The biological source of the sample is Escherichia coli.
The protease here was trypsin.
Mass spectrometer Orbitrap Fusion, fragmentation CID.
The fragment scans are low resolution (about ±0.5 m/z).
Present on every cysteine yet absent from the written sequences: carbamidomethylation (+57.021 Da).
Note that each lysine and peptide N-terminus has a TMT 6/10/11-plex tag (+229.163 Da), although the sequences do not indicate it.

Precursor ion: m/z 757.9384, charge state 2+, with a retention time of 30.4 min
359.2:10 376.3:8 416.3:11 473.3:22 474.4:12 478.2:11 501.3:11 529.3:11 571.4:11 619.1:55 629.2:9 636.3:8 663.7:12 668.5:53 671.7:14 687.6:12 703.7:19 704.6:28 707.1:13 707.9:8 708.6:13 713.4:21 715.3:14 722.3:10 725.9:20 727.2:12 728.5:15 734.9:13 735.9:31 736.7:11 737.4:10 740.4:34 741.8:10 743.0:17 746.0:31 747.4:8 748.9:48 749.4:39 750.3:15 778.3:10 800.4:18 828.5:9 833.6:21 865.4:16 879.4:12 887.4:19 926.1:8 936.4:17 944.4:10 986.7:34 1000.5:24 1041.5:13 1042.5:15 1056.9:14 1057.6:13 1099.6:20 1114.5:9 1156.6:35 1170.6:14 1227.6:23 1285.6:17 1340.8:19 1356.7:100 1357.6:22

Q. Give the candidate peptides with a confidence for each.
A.
1. EGIGETAIVQIR (0.99)

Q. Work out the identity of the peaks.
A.
* 748.9 = precursor-18^2
* 1156.6 = y11
* 986.7 = y9
* 1000.5 = b8
* 1227.6 = b10
* 1099.6 = y10 or b9
* 887.4 = b7
* 1340.8 = b11
* 800.4 = y7
* 715.3 = b5
* 501.3 = a3
* 529.3 = b3
* 416.3 = y3 or b2
* 359.2 = b1

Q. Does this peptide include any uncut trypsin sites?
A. Missed cleavages: none.

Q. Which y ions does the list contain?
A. y7, y9 and y11.

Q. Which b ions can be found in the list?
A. b1, b3, b5, b7, b8, b10 and b11.

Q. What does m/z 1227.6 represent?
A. The peak at m/z 1227.6 is the ion b10, which here means the first 10 residues (EGIGETAIVQ), charge 1+.